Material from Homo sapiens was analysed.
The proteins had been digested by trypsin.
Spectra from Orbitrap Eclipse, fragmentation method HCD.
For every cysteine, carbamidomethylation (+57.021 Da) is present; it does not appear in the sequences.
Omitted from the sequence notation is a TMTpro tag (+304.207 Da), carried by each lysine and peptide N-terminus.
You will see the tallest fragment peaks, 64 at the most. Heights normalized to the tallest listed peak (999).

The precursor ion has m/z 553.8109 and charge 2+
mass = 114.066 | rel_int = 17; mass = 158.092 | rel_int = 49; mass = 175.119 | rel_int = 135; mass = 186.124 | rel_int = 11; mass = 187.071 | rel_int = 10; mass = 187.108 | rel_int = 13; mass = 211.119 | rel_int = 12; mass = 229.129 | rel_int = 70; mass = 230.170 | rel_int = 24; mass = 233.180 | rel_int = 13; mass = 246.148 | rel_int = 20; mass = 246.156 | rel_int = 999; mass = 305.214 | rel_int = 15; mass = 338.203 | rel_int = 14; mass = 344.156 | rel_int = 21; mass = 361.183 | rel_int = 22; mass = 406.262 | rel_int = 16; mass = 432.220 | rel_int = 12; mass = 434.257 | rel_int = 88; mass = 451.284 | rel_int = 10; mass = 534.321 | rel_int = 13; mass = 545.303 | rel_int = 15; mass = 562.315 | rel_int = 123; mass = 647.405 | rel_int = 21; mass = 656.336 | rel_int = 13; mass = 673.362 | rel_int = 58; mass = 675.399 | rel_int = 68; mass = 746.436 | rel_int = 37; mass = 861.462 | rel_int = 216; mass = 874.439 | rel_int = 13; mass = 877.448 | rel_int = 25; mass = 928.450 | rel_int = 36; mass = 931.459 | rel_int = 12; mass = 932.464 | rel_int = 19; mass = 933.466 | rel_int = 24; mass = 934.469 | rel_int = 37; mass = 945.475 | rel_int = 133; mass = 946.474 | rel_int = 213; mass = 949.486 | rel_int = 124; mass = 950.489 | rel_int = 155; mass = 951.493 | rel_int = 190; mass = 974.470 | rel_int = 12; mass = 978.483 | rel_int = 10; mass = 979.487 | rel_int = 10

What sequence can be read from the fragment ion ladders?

For the precursor at m/z 553.8109 in charge state 2+, the neutral mass is 1105.607 Da.

y ions, from the C-terminus, starting at water plus a proton (19.018):
y1 175.119: +156.101 = R
y2 246.156: +71.037 = A
y3 361.183: +115.027 = D
y4 432.220: +71.037 = A
y5 545.303: +113.083 = L/I
y6 673.362: +128.059 = Q
How far from the last y ion to MH+? 433.25 = E with the terminal +304.21

From the N-terminus, the b series, with one proton (1.007) as its origin:
b1 434.257: +433.250 = E with the terminal +304.21
b2 562.315: +128.058 = Q
b3 675.399: +113.084 = L/I
b4 746.436: +71.037 = A
b5 861.462: +115.026 = D
What is left from the last b ion to MH+ less water: 227.14 = a gap (could be A + R, or L/I + N, or Q + V, in either order)

The matching sequence is EQLADAR, which has a calculated mass of 1105.605 Da. The mass differences alone cannot distinguish L from I.

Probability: 99%
Fragment assignments:
y1-NH3: 158.092
y1: 175.119
int. AD: 187.071
y2-NH3: 229.129
y2: 246.156
intact tag: 305.214
y3-NH3: 344.156
y3: 361.183
a1: 406.262
y4: 432.220
b1: 434.257
a2: 534.321
y5: 545.303
b2: 562.315
a3: 647.405
y6-NH3: 656.336
y6: 673.362
b3: 675.399
b4: 746.436
b5: 861.462